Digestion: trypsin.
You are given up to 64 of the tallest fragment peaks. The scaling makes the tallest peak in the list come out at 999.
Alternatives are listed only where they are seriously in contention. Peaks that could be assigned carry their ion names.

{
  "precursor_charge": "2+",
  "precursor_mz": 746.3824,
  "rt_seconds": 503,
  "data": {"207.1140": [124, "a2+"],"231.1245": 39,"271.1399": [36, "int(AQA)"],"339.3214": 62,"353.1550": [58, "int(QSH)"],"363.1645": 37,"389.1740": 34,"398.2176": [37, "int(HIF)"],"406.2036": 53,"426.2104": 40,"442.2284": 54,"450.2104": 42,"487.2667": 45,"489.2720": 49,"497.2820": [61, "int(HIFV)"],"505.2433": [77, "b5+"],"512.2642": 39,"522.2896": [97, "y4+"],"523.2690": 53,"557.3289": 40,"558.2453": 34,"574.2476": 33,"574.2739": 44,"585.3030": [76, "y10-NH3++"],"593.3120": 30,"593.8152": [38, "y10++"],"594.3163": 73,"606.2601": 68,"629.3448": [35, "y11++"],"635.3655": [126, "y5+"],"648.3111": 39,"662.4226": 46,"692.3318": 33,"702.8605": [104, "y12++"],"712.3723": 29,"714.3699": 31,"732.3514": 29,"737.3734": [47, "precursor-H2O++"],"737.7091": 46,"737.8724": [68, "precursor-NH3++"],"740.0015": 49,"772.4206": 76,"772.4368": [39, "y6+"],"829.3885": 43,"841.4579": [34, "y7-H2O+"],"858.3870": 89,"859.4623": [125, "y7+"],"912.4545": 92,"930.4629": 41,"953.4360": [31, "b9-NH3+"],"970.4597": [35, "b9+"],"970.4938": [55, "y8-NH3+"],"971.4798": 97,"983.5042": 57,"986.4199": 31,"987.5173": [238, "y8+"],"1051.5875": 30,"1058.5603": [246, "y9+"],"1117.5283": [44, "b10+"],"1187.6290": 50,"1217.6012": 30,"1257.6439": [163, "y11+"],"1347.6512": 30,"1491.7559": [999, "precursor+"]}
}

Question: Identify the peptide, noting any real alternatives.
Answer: SFAQAQSHIFVEK
Match confidence: very high, 99%
Other candidates: -

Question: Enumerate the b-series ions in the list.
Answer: b5, b9 and b10.

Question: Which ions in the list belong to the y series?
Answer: y4, y5, y6, y7, y8, y9, y10, y11 and y12.

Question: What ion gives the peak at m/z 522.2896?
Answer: The identity of the m/z 522.2896 peak is y4+: the last 4 residues (FVEK), charge 1+.

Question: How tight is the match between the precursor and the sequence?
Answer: The theoretical value, m/z 746.3832, yields a relative error of -1.0 ppm.